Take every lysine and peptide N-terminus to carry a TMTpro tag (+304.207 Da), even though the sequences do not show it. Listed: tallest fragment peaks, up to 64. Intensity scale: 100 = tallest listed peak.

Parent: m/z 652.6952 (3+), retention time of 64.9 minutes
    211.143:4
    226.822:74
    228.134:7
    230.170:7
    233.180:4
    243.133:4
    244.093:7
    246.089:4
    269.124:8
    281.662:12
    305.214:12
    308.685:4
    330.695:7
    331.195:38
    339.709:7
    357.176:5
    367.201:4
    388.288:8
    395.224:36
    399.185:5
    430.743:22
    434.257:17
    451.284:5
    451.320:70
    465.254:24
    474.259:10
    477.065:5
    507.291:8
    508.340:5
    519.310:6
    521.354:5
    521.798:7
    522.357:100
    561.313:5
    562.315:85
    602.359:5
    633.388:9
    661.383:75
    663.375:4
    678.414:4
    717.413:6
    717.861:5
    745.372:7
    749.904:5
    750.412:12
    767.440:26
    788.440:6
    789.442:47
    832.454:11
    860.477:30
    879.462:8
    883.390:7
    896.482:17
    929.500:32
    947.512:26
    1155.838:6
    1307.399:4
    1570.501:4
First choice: EQVQASLENMAK (confidence 99%)
PTMs: only the fixed ones
Formula: C71[13C]14H144N18[15N]4O27S
Precursor mass error: -0.3 ppm
Share of listed intensity explained: 60%
Residues whose order the peaks leave open: N9-M10
Assigned peaks:
- y1, 451.320
- y2, 522.357
- y4, 767.440
- y5, 896.482
- b1, 434.257
- b2, 562.315
- b3, 661.383
- b4, 789.442
- b5, 860.477
- b6, 947.512
- y4-NH3, 750.412
- y5-NH3, 879.462
- b6-H2O, 929.500
- a3, 633.388
- internal-QV, 228.134
- internal-LE, 243.133
- internal-EN, 244.093
- internal-NM, 246.089
- internal-LEN, 357.176
- tag ion, 305.214

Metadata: Proteolysis: trypsin. These spectra were measured on Orbitrap Fusion Lumos.